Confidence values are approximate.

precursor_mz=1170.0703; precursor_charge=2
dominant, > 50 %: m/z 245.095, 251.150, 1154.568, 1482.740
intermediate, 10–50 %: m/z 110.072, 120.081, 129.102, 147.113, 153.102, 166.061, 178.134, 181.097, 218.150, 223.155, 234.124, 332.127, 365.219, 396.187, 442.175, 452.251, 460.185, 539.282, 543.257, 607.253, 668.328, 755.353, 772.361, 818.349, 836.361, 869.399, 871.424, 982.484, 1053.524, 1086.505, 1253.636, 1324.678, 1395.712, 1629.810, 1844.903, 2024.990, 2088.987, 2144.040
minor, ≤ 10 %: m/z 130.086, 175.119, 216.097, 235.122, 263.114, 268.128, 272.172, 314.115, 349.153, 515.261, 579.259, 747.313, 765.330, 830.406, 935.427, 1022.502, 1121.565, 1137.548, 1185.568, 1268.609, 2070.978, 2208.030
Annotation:
147.113 y1 +K
218.150 y2 +A
365.219 y3 +F
452.251 y4 +S
539.282 y5 +S
668.328 y6 +E
755.353 y7 +S
869.399 y8 +N
982.484 y9 +L
1053.524 y10 +A
1154.568 y11 +T
1253.636 y12 +V
1324.678 y13 +A
1395.712 y14 +A
1482.740 y15 +S
1629.810 y16 +F
1844.903 y18 +SQ
2088.987 y20 +PM[Oxidation]
251.150 b2 +LH
1086.505 b10
1185.568 b11 +V
129.102 y1-H2O
130.086 y1-NH3
1137.548 y11-NH3
2024.990 y20-CH4SO
2070.978 y20-H2O
2208.030 y21-H2O
1022.502 b10-CH4SO
1268.609 b12-H2O
223.155 a2
216.097 int(SQ)
245.095 int(PM[Oxidation])
314.115 int(PM[Oxidation]S-H2O)
332.127 int(PM[Oxidation]S)
460.185 int(PM[Oxidation]SQ)
607.253 int(PM[Oxidation]SQF)
110.072 imm H
120.081 imm F
Interpretation: LHPM[Oxidation]SQFSAAVTALNSESSFAK
Certainty: 0.99
Alternative assignments: none
Modified residues: oxidation on M4 | Calculated mass: 2338.1263 Da | Intensity explained: 77% | Cleavages seen: 18 of 21 | Species: Spodoptera frugiperda | Measured neutral mass: 2338.126 Da | Stretches of unproven order: L1-H2, P3-M4, S5-Q6

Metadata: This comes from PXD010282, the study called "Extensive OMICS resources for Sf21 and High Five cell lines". The study covers Spodoptera frugiperda and Trichoplusia ni. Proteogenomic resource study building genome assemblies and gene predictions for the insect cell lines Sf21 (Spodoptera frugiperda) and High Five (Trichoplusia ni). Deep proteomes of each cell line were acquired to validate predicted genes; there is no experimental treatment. Sample details: strain: Sf21; material: cells; extract: tryptic peptides, high pH reversed-phase prefractionated; method: MaxQuant Andromeda peak list, HCD FTMS. The peptides come from proteins digested with trypsin. Processing: isotope clusters collapsed and converted to charge 1; other peaks left as measured.